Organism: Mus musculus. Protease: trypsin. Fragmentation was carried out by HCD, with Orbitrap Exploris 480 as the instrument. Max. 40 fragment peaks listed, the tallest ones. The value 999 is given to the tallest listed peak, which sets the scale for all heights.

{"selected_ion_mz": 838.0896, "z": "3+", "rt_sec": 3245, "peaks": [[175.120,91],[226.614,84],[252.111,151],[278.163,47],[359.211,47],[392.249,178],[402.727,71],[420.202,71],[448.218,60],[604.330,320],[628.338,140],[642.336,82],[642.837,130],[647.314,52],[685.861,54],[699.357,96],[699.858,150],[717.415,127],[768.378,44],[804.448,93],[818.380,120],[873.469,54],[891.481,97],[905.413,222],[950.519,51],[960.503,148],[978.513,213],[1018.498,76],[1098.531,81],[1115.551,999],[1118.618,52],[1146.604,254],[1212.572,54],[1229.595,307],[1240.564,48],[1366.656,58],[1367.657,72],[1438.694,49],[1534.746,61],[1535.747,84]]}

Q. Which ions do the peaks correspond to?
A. 175.12 y1 | 448.22 y4 | 647.31 y6 | 818.38 y8 | 905.41 y9 | 1018.50 y10 | 1115.55 y11 | 1229.60 y12 | 1366.66 y13 | 1534.75 y15 | 392.25 b1 | 604.33 b3 | 717.42 b4 | 804.45 b5 | 891.48 b6 | 978.51 b7 | 1146.60 b9 | 642.34 b10++ | 699.36 b11++ | 1098.53 y11-NH3 | 1212.57 y12-NH3 | 873.47 b6-H2O | 960.50 b7-H2O | 950.52 a7 | 252.11 HN internal | 420.20 PAHN internal | 642.84 b10++ M+1 | 699.86 b11++ M+1 | 1367.66 y13 M+1 | 1535.75 y15 M+1

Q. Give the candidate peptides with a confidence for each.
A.
1. (tmtpro)-SPDLSSSPAHNPLSGNAQGSER, probability 0.99

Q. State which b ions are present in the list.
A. b1, b3, b4, b5, b6, b7, b9, b10 and b11.

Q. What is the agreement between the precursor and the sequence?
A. The expected m/z is 838.0831, making the error +7.8 ppm.

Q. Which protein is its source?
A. Mitogen-activated protein kinase kinase kinase 13 (Map3k13, Q1HKZ5), residues 752 to 773.